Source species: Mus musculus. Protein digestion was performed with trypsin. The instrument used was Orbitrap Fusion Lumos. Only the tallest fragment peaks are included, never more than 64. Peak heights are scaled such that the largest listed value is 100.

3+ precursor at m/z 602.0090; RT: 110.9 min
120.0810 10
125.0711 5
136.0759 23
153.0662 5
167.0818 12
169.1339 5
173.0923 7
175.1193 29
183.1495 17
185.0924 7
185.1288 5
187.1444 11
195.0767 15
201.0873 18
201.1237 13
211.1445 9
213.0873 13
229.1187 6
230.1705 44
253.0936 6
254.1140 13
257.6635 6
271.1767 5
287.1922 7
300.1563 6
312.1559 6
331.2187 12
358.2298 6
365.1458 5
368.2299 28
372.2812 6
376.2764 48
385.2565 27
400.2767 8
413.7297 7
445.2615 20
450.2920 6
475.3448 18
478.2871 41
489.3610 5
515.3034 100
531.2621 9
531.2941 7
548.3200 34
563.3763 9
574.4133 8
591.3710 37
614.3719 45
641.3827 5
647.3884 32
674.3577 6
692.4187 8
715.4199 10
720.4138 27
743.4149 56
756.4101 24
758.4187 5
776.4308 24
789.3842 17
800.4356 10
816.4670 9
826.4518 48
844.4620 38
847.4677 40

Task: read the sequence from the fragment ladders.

The precursor has m/z 602.0090 and charge 3+, which gives a neutral mass of 1803.005 Da.

The y-ion series, read from the C-terminus, with a start of 19.018 (water plus a proton):
y1 175.1193: +156.1015 = R
y3 385.2565: +210.1372 = a gap consistent with L/I + P
y4 548.3200: +163.0635 = Y
y5 647.3884: +99.0684 = V
y6 776.4308: +129.0424 = E
y7 847.4677: +71.0369 = A
From the last y ion up to MH+: 956.54 = residues left unassigned

Take a proton (1.007) as the start and read the b series from the N-terminus:
b1 287.1922: +286.1849 = G with the terminal +229.16
b2 400.2767: +113.0845 = L/I
b3 515.3034: +115.0267 = D
b4 614.3719: +99.0685 = V
b5 743.4149: +129.0430 = E
b6 844.4620: +101.0471 = T

The complement of y 847.4677 lies 113.09 from b 844.4620: L/I

These singly charged ions give only part of the sequence: (tmt)-GLDVETLAEVY{210.1372}R. L = Leu or Ile.

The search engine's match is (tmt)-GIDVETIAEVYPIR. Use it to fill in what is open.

210.1372: PI, 210.137 by calculation
Peptide mass: 1802.998 Da (calculated).

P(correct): 99%
Labelled peaks: 136.08 is immonium Y | 173.09 is internal AE-CO | 175.12 is y1 | 183.15 is internal PI-CO | 185.13 is internal IA | 201.09 is internal AE | 201.12 is internal ID-CO | 211.14 is internal PI | 229.12 is internal ID | 230.17 is cleaved tag | 271.18 is y2-NH3 | 287.19 is b1 | 300.16 is internal AEV | 368.23 is y3-NH3 | 372.28 is a2 | 385.26 is y3 | 400.28 is b2 | 515.30 is b3 | 548.32 is y4 | 614.37 is b4 | 647.39 is y5 | 715.42 is a5 | 743.41 is b5 | 758.42 is y6-H2O | 776.43 is y6 | 816.47 is a6 | 826.45 is b6-H2O | 844.46 is b6 | 847.47 is y7